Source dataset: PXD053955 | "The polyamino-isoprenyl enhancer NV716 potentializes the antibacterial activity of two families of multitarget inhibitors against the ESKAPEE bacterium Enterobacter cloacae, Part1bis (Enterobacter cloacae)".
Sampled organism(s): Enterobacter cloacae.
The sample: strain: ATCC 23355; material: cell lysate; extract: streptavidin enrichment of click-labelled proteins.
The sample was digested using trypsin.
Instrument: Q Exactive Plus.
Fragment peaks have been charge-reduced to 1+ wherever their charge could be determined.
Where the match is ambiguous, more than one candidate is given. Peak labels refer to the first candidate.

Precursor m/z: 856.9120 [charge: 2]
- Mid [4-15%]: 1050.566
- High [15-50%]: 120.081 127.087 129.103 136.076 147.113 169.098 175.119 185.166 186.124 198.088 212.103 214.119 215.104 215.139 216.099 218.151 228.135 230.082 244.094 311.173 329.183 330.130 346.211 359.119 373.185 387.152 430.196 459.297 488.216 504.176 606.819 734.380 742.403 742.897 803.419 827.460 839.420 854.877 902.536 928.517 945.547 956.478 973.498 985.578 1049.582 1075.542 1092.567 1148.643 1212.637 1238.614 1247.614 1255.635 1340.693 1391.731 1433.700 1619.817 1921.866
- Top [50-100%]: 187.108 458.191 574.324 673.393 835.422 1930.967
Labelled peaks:
147.113 → y_1
218.151 → y_2
346.211 → y_3
459.297 → y_4
574.324 → y_5
673.393 → y_6
945.547 → y_8
1092.567 → y_9
1255.635 → y_10
215.104 → b_2
330.130 → b_3
387.152 → b_4
458.191 → b_5
129.103 → y_1-H2O
329.183 → y_3-NH3
827.460 → y_7-NH3
928.517 → y_8-NH3
1075.542 → y_9-NH3
1238.614 → y_10-NH3
187.108 → a_2
430.196 → a_5
244.094 → internal-DGA
136.076 → imm. Y
Top hit: DVDGAYM[+15.9949]TK[+43.0058]VDLQAK
Reliability: very likely, 90%
Modifications: oxidation on M7 and carbamylation on K9
Error: +0.4 ppm
Matched intensity: 45%
Backbone bonds with an ion: 12 of 14
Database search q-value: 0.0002
Protein match: Keratin, type II cytoskeletal 1 (KRT1, P04264)
Residues: 290-304
Species: Homo sapiens
Precursor neutral mass: 1711.809 Da